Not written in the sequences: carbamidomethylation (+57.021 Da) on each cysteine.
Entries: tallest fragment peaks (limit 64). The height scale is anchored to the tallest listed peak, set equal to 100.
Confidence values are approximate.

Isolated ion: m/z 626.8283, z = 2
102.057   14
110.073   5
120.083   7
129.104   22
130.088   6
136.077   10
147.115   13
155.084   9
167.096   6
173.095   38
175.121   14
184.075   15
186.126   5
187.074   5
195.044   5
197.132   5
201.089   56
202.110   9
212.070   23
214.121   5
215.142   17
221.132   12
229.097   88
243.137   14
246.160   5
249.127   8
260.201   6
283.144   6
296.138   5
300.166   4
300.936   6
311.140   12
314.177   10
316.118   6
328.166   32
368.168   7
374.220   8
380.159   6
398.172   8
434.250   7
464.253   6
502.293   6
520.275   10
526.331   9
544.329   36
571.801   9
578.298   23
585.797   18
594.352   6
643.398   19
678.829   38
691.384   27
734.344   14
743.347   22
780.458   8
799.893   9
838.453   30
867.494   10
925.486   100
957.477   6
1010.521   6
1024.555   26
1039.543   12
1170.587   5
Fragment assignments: 175.121: y1 +R, 464.253: y4 +STT, 578.298: y5 +N, 691.384: y6 +I, 838.453: y7 +F, 925.486: y8 +S, 1024.555: y9 +V, 229.097: b2 +NN, 328.166: b3 +V, 212.070: b2-NH3, 311.140: b3-NH3, 398.172: b4-NH3, 186.126: NV-CO internal, 214.121: NV internal, 120.083: imm(F)
Candidates:
1. NNVSFINSTTR (almost certain)
Mods: none; Chemical formula: C52H85N17O19; Calculated monoisotopic mass: 1251.6208 Da; Error: +17.0 ppm; Bonds covered: 7 of 10; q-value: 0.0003; Measured neutral mass: 1251.642 Da; Residues whose order the peaks leave open: S8-T10

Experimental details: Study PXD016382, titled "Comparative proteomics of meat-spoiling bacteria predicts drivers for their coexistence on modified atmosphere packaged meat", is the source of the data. Experimental condition: material: bacterial cells; medium: meat simulation medium; time: exponential growth phase. The enzyme used for digestion was trypsin. Peptides were fragmented with HCD and the spectra were recorded on Q Exactive HF-X.